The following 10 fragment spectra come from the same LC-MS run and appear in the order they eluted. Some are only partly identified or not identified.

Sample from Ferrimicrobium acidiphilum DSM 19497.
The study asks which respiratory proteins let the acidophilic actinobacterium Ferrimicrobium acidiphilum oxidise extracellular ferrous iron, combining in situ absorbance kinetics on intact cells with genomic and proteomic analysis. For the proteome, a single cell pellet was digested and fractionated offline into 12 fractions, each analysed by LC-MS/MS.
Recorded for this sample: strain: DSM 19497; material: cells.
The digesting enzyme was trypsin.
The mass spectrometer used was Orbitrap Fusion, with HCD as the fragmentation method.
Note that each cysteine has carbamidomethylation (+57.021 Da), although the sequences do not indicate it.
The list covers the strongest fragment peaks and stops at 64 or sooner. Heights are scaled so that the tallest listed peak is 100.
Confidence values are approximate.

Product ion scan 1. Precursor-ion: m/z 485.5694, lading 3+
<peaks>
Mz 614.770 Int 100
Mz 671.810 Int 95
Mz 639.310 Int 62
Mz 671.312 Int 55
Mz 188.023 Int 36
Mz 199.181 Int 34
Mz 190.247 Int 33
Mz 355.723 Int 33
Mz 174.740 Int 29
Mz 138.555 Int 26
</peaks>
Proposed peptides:
  ILNEM(+15.99)RDQYEK [about even]
Assignments: 199.181 (a2), 614.770 (y9^2+), 639.310 (y10-CH4SO^2+), 671.312 (y10^2+)

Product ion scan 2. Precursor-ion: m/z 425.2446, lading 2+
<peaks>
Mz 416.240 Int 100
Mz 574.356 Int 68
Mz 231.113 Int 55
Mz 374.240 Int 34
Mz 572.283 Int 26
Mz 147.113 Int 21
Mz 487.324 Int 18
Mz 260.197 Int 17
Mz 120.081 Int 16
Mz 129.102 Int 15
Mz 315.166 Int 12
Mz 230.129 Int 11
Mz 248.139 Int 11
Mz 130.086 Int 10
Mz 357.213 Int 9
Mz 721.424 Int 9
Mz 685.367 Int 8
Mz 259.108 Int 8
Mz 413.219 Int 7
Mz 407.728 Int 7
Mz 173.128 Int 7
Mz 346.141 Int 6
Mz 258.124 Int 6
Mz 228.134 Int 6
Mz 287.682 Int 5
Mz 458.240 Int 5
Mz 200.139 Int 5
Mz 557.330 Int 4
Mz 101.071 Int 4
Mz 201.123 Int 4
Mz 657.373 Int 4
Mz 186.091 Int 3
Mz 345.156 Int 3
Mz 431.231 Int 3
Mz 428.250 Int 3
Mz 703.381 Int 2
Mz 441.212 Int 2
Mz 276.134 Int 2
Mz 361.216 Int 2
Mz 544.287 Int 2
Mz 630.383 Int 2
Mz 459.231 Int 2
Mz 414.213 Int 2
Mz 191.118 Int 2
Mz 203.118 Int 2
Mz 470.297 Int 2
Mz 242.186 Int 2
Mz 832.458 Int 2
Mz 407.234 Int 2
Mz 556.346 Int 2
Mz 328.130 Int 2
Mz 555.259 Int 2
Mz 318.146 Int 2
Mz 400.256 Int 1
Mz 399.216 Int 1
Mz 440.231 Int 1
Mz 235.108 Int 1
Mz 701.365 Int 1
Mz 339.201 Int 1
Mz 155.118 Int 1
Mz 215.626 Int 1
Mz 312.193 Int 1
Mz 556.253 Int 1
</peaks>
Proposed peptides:
  QFSLNLK [almost certain]
Elemental formula: C39H64N10O11 | Monoisotopic mass: 848.4756 Da | Precursor error: -1.1 ppm
Assignments: 101.071 (a1), 120.081 (imm F), 129.102 (y1-H2O), 130.086 (y1-NH3), 147.113 (y1), 173.128 (internal-SL-CO), 200.139 (internal-LN-CO), 201.123 (internal-SL), 228.134 (internal-LN), 235.108 (internal-FS), 242.186 (y2-H2O), 248.139 (a2), 258.124 (b2-H2O), 259.108 (b2-NH3), 260.197 (y2), 276.134 (b2), 287.682 (y5^2+), 315.166 (internal-SLN), 345.156 (b3-H2O), 346.141 (b3-NH3), 357.213 (y3-NH3), 361.216 (y6^2+), 374.240 (y3), 416.240 (precursor-H2O^2+), 428.250 (internal-SLNL), 458.240 (b4-H2O), 470.297 (y4-NH3), 487.324 (y4), 556.346 (y5-H2O), 557.330 (y5-NH3), 572.283 (b5-H2O), 574.356 (y5), 685.367 (b6-H2O), 703.381 (b6), 721.424 (y6)

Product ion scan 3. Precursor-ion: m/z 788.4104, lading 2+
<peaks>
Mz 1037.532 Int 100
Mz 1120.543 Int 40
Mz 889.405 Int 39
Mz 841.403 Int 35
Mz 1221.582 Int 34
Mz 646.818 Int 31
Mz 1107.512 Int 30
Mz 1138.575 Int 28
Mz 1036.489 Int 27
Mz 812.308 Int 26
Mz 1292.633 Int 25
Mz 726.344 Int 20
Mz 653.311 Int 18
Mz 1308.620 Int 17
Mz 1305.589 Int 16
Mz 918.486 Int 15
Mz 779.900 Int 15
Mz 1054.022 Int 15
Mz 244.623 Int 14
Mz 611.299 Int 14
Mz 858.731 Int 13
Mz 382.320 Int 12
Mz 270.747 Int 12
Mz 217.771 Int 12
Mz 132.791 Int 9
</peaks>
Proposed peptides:
  IGLATSDDIKNWSR [highly likely]
Elemental formula: C68H110N20O23 | Monoisotopic mass: 1574.8053 Da | Precursor error: +0.6 ppm
Assignments: 611.299 (y10^2+), 646.818 (y11^2+), 779.900 (precursor-NH3^2+), 918.486 (y7), 1120.543 (y9), 1221.582 (y10), 1292.633 (y11)

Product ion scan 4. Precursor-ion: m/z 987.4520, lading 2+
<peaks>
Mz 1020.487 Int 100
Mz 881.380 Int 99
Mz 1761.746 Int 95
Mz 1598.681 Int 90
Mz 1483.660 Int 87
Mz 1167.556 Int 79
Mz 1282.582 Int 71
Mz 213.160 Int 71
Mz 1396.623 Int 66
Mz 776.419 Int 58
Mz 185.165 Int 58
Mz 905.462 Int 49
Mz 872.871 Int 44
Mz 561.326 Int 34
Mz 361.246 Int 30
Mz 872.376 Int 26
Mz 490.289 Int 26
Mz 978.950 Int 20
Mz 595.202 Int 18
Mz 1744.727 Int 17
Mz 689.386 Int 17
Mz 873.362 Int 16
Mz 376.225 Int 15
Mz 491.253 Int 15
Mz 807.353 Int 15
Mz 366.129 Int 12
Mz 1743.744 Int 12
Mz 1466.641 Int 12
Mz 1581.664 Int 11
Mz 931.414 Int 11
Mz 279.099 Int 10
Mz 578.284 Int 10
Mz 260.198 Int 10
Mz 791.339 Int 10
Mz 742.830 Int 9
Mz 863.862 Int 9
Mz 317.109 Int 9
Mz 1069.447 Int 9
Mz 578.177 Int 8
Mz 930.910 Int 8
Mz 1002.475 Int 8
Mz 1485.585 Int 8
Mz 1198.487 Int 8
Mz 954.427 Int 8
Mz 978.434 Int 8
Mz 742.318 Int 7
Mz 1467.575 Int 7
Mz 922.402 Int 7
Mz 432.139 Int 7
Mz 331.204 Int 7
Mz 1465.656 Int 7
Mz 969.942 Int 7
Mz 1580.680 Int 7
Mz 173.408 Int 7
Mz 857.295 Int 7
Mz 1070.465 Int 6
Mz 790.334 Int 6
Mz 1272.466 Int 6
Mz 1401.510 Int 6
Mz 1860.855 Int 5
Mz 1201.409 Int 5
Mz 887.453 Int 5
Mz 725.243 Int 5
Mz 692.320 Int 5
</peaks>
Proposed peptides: not identified

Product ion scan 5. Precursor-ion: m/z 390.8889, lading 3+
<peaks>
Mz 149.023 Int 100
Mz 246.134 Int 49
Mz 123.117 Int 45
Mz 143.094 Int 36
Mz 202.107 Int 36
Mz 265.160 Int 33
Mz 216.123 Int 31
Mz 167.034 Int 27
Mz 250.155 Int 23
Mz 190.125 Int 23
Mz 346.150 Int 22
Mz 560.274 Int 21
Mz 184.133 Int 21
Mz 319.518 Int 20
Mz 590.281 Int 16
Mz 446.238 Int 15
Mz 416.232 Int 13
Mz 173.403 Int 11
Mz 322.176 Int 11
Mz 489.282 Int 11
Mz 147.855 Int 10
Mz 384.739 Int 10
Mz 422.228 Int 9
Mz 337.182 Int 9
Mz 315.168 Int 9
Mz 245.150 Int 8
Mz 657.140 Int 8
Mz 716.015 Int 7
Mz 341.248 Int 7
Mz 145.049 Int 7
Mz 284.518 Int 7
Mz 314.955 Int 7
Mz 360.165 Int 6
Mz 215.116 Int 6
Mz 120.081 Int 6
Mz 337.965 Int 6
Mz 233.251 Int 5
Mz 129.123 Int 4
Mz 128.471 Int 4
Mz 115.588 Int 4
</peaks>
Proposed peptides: none found

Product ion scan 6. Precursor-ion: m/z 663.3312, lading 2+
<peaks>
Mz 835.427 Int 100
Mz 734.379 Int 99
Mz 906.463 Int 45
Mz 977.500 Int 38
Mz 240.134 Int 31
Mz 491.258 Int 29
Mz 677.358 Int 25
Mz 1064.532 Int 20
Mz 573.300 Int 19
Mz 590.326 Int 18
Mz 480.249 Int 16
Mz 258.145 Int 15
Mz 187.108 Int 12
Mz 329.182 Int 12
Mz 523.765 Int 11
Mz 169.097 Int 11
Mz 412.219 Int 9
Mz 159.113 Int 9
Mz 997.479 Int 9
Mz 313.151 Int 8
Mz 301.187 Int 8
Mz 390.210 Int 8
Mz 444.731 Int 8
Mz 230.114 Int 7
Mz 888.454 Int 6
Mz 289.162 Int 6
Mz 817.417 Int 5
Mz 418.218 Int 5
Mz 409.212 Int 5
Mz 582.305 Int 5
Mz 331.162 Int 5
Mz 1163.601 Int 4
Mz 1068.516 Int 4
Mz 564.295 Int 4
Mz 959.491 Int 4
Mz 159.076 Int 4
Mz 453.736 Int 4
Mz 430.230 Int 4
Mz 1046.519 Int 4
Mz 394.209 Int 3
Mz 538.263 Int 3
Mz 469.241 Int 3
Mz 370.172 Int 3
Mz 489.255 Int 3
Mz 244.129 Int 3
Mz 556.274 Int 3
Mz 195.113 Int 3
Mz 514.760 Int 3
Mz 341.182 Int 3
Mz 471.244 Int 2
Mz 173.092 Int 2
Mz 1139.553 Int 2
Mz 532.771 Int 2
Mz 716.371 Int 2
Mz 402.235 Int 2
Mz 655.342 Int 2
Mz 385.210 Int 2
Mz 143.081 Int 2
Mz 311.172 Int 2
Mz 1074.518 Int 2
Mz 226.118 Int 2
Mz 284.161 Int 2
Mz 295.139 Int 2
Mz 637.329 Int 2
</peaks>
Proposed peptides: no peptide assigned

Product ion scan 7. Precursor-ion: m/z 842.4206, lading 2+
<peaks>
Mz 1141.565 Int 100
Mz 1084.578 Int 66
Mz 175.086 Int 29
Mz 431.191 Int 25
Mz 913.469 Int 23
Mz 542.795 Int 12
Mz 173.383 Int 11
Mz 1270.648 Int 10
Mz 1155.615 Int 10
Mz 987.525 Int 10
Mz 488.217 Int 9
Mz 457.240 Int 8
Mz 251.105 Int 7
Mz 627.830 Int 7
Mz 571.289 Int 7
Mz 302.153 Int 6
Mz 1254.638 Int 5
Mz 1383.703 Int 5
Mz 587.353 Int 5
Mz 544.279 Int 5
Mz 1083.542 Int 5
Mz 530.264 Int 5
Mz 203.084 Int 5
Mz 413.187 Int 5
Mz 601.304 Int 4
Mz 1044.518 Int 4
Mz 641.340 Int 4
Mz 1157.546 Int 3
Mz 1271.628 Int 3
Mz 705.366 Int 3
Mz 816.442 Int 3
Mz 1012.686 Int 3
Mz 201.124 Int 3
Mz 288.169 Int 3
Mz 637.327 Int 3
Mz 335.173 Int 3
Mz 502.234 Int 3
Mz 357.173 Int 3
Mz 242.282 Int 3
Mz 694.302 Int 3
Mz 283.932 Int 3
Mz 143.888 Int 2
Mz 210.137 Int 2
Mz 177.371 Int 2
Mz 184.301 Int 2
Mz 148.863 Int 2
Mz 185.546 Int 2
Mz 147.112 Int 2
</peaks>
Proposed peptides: unassigned
Some peaks fit a peptide that may have been co-isolated: MAVLDAPPGMSVQQIK/2 at m/z 842.94, with 147.112 (y1), 203.084 (b2), 302.153 (b3), 530.264 (b5), 601.304 (b6), 987.525 (y9), 1084.578 (y10), 1155.615 (y11), 1270.648 (y12)

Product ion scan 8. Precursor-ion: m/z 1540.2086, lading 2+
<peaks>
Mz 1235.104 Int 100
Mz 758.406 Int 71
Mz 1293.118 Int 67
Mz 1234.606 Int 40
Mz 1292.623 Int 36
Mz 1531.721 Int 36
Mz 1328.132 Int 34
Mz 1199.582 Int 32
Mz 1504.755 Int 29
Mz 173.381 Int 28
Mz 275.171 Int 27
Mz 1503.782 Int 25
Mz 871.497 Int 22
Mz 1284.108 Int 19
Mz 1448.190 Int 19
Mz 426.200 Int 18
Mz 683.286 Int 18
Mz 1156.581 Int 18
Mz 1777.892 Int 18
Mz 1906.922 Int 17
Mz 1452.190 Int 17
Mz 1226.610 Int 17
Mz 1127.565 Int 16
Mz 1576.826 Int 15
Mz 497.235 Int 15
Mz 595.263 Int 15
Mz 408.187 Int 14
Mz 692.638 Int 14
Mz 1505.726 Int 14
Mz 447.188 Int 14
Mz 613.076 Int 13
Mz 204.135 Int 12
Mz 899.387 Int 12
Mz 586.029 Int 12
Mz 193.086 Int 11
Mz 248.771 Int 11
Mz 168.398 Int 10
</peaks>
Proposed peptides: unknown

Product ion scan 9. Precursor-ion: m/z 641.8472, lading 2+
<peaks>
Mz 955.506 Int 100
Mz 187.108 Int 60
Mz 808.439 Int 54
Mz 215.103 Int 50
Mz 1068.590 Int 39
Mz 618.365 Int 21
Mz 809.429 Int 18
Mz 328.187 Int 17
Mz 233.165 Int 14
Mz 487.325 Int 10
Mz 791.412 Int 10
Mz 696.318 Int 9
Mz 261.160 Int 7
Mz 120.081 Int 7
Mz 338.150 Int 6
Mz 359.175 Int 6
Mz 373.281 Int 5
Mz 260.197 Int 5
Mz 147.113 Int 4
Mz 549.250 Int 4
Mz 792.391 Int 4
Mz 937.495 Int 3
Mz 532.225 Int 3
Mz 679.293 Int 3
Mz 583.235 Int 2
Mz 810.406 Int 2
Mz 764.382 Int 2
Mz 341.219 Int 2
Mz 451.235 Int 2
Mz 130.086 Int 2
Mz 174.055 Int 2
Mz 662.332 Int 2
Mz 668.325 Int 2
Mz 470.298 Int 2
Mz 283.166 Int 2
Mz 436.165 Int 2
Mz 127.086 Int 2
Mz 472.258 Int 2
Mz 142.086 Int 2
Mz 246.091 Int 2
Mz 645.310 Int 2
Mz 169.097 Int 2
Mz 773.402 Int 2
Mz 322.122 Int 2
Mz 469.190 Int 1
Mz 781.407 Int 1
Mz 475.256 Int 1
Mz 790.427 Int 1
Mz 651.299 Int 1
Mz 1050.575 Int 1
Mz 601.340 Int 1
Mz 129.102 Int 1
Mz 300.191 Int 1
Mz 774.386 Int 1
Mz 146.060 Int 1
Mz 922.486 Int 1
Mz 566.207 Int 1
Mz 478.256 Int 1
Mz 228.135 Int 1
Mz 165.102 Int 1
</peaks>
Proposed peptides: no peptide assigned

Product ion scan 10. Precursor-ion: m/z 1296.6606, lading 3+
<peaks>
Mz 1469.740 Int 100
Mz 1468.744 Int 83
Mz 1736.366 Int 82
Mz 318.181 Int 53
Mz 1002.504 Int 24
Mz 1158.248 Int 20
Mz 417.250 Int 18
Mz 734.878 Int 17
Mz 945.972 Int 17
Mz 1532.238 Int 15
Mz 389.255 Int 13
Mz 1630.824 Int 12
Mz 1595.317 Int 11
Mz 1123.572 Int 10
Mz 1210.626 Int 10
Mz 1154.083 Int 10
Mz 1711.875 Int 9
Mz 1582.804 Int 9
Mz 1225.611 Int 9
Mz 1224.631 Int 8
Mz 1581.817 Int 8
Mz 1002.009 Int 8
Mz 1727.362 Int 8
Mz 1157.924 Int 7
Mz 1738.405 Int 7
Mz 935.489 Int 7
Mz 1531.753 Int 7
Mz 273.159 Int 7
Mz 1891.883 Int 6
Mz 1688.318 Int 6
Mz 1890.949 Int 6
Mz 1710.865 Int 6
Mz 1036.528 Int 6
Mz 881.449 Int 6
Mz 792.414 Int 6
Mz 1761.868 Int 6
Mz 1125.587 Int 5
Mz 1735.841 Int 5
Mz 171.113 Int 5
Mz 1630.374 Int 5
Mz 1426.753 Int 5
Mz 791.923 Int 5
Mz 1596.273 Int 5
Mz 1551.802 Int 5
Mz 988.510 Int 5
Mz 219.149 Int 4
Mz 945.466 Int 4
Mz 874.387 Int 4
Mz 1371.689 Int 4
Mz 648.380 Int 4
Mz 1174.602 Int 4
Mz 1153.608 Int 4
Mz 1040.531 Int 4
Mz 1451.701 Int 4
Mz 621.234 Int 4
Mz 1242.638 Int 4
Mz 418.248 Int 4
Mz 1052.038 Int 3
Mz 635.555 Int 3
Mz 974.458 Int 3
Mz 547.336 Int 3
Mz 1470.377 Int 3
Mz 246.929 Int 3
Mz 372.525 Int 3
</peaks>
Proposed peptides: not identified
Some peaks fit a peptide that may have been co-isolated: AVFVPNASYSGPVKPSLSQFVELPFTSTSAEFNVLR/3 at m/z 1296.01, with 171.113 (b2), 318.181 (b3), 417.250 (b4), 648.380 (y5), 935.489 (y8), 1123.572 (y10), 1371.689 (y12), 1468.744 (y13), 1581.817 (y14), 1710.865 (y15)